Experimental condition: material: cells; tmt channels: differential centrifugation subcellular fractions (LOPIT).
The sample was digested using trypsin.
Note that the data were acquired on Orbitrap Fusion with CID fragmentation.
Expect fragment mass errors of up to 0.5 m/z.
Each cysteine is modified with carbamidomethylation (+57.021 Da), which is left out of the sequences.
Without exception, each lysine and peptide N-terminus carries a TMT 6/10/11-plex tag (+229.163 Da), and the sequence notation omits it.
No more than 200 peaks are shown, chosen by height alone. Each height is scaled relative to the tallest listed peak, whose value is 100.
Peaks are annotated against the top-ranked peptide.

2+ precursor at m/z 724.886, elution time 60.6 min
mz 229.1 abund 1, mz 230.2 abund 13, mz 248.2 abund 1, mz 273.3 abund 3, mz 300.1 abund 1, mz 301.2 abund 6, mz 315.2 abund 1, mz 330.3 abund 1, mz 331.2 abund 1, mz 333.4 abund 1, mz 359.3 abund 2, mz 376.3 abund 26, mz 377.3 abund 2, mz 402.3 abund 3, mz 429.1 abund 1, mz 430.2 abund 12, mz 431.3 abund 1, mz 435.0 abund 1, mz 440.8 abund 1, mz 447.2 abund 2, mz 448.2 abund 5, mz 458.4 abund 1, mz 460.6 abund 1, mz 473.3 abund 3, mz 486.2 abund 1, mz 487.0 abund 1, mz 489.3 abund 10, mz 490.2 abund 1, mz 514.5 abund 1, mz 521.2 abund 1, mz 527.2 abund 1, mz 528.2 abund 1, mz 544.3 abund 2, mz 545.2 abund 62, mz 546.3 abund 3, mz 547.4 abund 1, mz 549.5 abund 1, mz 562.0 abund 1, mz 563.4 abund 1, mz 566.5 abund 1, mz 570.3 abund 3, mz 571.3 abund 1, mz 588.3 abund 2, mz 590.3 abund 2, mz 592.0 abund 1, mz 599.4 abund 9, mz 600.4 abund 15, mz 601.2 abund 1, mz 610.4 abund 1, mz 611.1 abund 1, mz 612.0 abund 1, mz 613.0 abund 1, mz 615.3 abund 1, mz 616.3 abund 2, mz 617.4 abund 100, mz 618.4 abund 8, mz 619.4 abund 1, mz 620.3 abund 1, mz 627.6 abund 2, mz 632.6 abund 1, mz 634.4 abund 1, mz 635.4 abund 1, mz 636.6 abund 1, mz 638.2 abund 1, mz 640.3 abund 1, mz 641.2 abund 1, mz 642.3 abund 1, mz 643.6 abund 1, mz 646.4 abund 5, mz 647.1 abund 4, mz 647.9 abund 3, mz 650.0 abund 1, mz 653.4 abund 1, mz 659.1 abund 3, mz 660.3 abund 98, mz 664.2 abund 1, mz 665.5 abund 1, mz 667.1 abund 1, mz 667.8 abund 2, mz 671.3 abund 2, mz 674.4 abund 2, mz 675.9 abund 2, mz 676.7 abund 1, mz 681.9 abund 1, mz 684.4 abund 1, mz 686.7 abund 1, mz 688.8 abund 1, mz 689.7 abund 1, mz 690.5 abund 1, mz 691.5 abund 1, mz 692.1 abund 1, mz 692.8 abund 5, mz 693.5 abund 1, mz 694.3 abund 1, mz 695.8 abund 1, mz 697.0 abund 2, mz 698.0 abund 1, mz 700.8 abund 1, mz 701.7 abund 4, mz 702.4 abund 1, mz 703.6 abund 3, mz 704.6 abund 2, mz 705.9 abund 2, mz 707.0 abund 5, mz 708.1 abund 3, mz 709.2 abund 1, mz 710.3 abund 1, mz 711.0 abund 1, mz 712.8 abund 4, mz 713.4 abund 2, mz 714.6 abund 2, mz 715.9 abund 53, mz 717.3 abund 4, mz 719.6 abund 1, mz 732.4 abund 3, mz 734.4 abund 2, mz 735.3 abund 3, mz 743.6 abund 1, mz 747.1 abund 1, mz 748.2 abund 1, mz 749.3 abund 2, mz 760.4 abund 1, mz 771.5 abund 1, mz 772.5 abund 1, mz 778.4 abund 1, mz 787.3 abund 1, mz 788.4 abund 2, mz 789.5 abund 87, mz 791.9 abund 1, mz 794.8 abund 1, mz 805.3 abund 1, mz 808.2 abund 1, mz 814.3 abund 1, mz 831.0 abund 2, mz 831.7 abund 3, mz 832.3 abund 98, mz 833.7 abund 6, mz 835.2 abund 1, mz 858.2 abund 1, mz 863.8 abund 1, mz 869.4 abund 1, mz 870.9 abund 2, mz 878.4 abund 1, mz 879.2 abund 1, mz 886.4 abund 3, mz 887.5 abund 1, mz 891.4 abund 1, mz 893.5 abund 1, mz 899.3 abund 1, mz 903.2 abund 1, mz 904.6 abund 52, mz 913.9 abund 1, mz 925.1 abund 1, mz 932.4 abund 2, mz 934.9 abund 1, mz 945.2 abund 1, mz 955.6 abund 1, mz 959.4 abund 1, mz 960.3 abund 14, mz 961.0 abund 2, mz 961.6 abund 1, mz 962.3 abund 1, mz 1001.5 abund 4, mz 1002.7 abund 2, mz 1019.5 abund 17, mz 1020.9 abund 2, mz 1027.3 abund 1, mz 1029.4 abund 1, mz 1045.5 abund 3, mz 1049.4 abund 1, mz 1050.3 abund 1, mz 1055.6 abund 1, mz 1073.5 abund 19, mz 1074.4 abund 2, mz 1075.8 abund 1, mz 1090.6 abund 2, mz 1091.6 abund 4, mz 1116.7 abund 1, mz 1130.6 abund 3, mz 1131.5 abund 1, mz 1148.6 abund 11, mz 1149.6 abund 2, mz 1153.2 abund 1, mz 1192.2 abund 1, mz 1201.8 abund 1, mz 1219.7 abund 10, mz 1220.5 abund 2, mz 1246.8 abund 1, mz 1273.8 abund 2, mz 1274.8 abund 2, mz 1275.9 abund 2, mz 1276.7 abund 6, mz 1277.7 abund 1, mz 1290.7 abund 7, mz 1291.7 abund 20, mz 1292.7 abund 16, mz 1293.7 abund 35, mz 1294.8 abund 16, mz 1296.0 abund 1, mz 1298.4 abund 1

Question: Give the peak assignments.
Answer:
ion	m/z
a1+	273.3
b1+	301.2
y1+	376.3
y1+ 13C	377.3
a2+	402.3
b2+	430.2
b2+ 13C	431.3
y2+	489.3
y2+ 13C	490.2
b3+	545.2
b3+ 13C	546.3
y3-H2O+	599.4
y3-NH3+	600.4
y3-NH3+ 13C	601.2
y3+	617.4
y3+ 13C	618.4
b4+	660.3
precursor-H2O++	715.9
b5+	717.3
y4+	732.4
y5+	789.5
b6+	832.3
y6-H2O+	886.4
y6-H2O+ 13C	887.5
y6+	904.6
b7+	960.3
y7-H2O+	1001.5
y7-H2O+ 13C	1002.7
y7+	1019.5
a8+	1045.5
b8+	1073.5
b8+ 13C	1074.4
y8-H2O+	1130.6
y8-H2O+ 13C	1131.5
y8+	1148.6
y8+ 13C	1149.6

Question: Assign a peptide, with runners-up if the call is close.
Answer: AEDDGDQLK (confident)

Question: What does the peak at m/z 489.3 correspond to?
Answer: Peak m/z 489.3 -> y2+: the last 2 residues (LK), charge 1+.

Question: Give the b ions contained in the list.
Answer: b1, b2, b3, b4, b5, b6, b7 and b8.

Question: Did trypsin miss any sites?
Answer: The peptide contains none.